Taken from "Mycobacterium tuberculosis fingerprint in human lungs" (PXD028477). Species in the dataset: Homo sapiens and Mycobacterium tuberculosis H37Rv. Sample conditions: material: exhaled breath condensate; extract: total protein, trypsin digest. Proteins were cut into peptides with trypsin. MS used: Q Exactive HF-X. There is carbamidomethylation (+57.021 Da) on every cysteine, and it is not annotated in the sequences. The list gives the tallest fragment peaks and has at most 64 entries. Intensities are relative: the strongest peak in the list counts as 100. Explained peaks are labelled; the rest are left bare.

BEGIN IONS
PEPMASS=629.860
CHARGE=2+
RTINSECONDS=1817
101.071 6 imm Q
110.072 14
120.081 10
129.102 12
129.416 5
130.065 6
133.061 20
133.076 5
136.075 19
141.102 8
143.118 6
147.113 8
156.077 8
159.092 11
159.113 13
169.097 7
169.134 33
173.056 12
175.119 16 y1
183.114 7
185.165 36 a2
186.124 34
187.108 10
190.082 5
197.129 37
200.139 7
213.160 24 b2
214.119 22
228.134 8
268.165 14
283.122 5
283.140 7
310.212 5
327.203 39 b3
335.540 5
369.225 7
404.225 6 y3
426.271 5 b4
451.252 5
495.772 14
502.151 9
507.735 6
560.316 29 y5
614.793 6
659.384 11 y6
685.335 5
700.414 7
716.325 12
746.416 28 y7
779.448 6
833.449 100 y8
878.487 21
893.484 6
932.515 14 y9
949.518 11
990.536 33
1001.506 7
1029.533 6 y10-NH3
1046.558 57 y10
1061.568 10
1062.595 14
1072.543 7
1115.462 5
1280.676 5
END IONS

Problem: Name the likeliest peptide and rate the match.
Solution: IVNVSSVGVQTR
Probability correct: 0.99